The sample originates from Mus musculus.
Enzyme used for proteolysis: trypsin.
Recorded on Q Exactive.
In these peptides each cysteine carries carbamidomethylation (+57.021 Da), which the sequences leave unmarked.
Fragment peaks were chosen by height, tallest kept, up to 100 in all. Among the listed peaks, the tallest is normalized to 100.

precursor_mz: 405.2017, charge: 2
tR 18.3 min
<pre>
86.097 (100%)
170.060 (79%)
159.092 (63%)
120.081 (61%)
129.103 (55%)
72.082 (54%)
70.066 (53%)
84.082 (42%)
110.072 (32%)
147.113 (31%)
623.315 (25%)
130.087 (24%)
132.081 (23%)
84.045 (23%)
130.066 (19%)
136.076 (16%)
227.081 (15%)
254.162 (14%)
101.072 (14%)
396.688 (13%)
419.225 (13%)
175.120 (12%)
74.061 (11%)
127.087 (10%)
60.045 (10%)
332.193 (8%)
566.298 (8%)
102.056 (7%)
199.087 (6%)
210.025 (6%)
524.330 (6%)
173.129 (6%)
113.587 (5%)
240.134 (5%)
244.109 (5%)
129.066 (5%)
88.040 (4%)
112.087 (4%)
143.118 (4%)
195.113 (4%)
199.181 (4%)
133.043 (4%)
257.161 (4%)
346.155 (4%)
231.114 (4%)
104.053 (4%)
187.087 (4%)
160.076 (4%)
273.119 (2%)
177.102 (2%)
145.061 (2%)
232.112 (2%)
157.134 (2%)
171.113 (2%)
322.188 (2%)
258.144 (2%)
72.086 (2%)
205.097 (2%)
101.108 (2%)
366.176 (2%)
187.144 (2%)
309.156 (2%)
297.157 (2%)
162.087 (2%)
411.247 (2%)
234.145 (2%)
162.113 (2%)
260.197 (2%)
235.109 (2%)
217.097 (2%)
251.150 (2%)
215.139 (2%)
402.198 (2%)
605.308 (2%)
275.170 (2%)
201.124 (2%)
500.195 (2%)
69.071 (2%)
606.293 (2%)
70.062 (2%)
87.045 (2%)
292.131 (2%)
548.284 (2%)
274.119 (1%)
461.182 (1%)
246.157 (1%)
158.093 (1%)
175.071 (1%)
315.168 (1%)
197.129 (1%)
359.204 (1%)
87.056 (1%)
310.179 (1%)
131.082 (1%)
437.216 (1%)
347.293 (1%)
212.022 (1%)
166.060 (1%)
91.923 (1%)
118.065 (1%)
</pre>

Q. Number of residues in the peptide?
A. 7 residues.

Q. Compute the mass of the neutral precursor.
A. Neutral mass = 2 × (m/z − 1.00728) = 808.389 Da.

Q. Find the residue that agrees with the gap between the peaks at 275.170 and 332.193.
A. Gap of 57.023 observed, consistent with residue mass 57.021 for glycine (G).

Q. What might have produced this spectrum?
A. WGFSGQK
Reliability: 0.99

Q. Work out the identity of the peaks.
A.
y1 +K 147.11
y2 +Q 275.17
y3 +G 332.19
y4 +S 419.23
y5 +F 566.30
y6 +G 623.32
b2 +WG 244.11
y1-H2O 129.10
y1-NH3 130.09
y2-H2O 257.16
y2-NH3 258.14
y3-NH3 315.17
y4-NH3 402.20
y5-H2O 548.28
y6-H2O 605.31
y6-NH3 606.29
p-NH3(2+) 396.69
internal SGQ 273.12
internal GFS-H2O 274.12
internal GFS 292.13
imm S 60.05
imm Q-NH3 84.05
imm K-NH3 84.08
imm Q 101.07
imm K 101.11
imm F 120.08
imm W 159.09